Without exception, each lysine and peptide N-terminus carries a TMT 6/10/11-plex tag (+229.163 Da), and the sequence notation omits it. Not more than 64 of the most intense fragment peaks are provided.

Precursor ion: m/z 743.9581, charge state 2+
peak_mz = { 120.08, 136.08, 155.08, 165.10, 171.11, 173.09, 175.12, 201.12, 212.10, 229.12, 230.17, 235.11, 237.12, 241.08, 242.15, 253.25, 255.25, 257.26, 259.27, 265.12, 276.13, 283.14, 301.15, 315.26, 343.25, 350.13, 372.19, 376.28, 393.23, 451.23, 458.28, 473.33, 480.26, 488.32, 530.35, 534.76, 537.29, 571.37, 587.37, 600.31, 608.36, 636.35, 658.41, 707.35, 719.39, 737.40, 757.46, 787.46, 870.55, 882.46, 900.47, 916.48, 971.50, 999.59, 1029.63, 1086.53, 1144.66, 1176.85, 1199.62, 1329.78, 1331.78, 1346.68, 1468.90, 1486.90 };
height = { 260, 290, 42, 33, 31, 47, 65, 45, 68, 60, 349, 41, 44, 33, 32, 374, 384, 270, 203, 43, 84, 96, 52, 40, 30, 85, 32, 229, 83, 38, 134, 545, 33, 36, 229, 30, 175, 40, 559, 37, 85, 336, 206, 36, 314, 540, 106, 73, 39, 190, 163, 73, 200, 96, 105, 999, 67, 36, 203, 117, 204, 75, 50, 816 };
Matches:
- IDLSVIEILSR, probability 90%
Modifications: only the fixed ones; Elemental formula: C64[13C]4H120N15[15N]O20; Precursor error: +3.2 ppm; Matched intensity: 18%; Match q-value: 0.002; Termini: one end was not made by the enzyme; Order not fixed by the main ion series: S4-V5, I8-S10
Marked peaks: y1 at 175.12, intact tag at 230.17, a1 at 315.26, b1 at 343.25, b2 at 458.28, y4 at 488.32, b3 at 571.37, b5 at 757.46, b6 at 870.55, b7 at 999.59, y9 at 1029.63, y10 at 1144.66, p at 1486.90

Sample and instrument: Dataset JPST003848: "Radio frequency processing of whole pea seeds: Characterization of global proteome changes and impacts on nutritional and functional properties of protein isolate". The sample comes from Lathyrus oleraceus subsp. oleraceus. The sample: material: seed protein isolate. The proteins had been digested by trypsin. The instrument used was Q Exactive.